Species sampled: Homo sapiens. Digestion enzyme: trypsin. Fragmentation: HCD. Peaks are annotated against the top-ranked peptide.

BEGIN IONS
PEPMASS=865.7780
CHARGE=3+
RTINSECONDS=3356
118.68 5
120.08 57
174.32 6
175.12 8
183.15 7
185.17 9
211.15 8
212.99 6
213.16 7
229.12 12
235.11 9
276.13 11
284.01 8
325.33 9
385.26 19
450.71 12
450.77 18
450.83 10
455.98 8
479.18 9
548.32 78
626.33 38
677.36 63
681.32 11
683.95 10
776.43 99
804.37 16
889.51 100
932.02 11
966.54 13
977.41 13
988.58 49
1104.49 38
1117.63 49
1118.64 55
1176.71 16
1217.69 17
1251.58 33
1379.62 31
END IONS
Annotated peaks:
175.12 y1 +R
385.26 y3 +PL
548.32 y4 +Y
677.36 y5 +E
776.43 y6 +V
889.51 y7 +L
988.58 y8 +V
1117.63 y9 +E
626.33 b5
1104.49 b9
1251.58 b10 +F
1379.62 b11 +Q
804.37 b13++ +VE
681.32 b11-H2O++
183.15 PL-CO internal
211.15 PL internal
213.16 VL internal
229.12 VE internal
235.11 SF internal
276.13 FQ internal
479.18 SFED internal
120.08 Imm-F
1118.64 y9 isotope
Proposed sequence: LHEFVSFEDFQVEVLVEYPLR
Conf.: 99%
Modifications: none
Formula: C123H179N27O35
Precursor error: +2.5 ppm
From protein: E3 ubiquitin-protein ligase UBR1 (UBR1, Q8IWV7)
Position in protein: 631-651
Order not shown by the fragments: L1-V5, S6-D9, P19-L20